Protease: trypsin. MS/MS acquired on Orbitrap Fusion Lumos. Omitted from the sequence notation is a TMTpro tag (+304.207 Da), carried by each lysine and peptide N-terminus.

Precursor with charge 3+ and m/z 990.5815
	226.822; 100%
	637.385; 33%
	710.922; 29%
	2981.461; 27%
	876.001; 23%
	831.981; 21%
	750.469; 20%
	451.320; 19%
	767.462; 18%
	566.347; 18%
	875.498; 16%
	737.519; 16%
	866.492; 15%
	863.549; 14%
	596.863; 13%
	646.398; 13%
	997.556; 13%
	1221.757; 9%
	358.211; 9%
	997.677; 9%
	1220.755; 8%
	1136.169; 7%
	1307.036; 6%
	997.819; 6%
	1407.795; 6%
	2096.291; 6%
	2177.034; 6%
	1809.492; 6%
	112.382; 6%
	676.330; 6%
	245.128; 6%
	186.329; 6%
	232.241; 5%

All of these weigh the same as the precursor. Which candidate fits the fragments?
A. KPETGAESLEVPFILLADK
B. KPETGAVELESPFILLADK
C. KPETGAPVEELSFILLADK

Best fit: B
Matching b and y ions: 10 for A, 14 for B and 8 for C.

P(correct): 99%
Matched peaks: internal-PF 245.128, internal-PFI 358.211, y1+ 451.320, y2+ 566.347, b6++ 596.863, y3+ 637.385, b7++ 646.398, b8++ 710.922, b1+ 737.519, y4+ 750.469, b9++ 767.462, b10++ 831.981, y5+ 863.549, b11-H2O++ 866.492, b11++ 875.498, b11++ isotope 876.001, b13++ 997.556, y8+ 1220.755, y8+ isotope 1221.757